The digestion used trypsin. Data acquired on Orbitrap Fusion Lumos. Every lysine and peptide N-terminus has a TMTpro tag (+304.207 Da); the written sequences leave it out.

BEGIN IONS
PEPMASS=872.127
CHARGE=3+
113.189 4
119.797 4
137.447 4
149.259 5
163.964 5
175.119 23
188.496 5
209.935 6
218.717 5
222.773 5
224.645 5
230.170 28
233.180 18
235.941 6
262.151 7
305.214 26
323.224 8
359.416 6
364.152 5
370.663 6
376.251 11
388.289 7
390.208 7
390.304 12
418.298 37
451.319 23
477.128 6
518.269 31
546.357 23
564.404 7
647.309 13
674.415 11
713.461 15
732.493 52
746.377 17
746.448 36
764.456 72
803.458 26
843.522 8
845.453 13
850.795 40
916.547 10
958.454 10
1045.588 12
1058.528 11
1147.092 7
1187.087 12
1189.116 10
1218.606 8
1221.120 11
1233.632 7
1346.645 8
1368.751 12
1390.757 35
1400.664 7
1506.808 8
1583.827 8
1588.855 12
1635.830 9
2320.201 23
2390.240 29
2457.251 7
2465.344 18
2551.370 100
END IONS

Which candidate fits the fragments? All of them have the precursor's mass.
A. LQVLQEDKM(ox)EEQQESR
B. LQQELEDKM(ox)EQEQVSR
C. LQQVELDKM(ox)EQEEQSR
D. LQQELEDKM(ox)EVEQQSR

Option: D; peptide: LQQELEDKM(ox)EVEQQSR. How many b and y ions match? 5 for A, 9 for B, 6 for C and 12 for D.

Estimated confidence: 99%
Fragment assignments: 175.119 = y1, 262.151 = y2, 305.214 = whole tag, 390.208 = y3, 390.304 = a1, 418.298 = b1, 518.269 = y4, 546.357 = b2, 647.309 = y5, 674.415 = b3, 746.377 = y6, 803.458 = b4, 850.795 = precursor-CH4SO^3, 916.547 = b5, 958.454 = y8-CH4SO, 1045.588 = b6, 1390.757 = y9-CH4SO